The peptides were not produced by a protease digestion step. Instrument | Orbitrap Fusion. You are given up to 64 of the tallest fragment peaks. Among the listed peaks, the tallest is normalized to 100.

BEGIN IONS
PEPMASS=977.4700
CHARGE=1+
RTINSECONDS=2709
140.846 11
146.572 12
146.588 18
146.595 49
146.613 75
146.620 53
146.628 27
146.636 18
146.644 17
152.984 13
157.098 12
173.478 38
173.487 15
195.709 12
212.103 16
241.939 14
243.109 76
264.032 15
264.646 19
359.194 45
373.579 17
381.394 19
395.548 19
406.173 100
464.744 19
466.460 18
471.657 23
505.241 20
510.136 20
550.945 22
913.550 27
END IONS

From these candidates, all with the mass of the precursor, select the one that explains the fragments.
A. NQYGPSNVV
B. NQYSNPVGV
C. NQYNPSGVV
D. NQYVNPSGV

D, i.e. NQYVNPSGV.

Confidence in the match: 0.98
Fragment ions: 406.173 -> b3, 243.109 -> b2, 359.194 -> y4, 505.241 -> b4, 157.098 -> y2-H2O